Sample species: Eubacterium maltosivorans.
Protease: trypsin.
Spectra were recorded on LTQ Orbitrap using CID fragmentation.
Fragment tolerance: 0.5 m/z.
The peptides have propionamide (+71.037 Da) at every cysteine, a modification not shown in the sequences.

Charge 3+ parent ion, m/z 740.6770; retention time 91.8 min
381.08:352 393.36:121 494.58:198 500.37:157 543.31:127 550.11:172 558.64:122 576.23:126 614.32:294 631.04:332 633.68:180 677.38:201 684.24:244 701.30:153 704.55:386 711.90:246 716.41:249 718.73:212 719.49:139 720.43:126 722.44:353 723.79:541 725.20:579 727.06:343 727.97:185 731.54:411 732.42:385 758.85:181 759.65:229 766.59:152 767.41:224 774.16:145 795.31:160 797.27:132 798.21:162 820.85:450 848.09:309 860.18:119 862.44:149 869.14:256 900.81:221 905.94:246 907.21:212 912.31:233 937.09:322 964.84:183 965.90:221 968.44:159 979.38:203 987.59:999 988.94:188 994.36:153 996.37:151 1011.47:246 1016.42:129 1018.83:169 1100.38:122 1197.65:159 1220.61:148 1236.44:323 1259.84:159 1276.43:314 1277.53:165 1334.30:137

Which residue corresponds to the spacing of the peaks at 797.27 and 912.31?
They sit 115.04 apart, and that matches aspartate (D) (residue mass 115.03).

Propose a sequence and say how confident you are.
1) VM(+15.99)YENIKEDAVDLCYEAK	0.99

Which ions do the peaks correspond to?
684.24 (y5), 797.27 (y6 +L), 912.31 (y7 +D), 1011.47 (y8 +V), 1197.65 (y10 +DA), 905.94 (y15 2+), 987.59 (y16 2+ +Y), 937.09 (b15 2+), 994.36 (y8-NH3)

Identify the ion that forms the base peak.
m/z 987.59 is y16 2+: the last 16 residues (YENIKEDAVDLCYEAK), charge 2+.